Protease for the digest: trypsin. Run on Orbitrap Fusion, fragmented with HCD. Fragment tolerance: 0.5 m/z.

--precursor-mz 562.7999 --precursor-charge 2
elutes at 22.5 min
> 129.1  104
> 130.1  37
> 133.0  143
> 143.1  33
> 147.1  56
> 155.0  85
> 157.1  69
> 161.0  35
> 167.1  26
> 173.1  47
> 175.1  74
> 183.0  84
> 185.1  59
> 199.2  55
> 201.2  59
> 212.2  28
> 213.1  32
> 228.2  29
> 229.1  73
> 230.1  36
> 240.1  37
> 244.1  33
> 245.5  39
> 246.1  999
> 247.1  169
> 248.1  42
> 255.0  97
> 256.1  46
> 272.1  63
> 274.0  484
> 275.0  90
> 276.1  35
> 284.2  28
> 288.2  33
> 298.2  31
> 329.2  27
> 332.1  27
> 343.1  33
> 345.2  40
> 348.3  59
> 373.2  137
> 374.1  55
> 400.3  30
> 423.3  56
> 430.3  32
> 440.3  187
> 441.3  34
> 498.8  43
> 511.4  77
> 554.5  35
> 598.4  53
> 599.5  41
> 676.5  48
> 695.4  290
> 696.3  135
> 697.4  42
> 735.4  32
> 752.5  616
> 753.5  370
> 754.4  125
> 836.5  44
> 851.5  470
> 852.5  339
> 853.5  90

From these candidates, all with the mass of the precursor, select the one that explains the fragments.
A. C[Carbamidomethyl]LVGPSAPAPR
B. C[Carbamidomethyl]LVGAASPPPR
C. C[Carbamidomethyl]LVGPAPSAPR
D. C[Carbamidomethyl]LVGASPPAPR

Answer: A

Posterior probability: 99%
What each peak is: 246.1 (a2), 752.5 (y8), 274.0 (b2), 851.5 (y9), 753.5 (y8 M+1), 695.4 (y7), 440.3 (y4), 133.0 (a1), 373.2 (b3), 696.3 (y7 M+1), 511.4 (y5), 175.1 (y1), 157.1 (y1-H2O), 272.1 (y2), 423.3 (y4-NH3), 598.4 (y6), 345.2 (a3), 441.3 (y4 M+1), 343.1 (y3), 735.4 (y8-NH3), 430.3 (b4)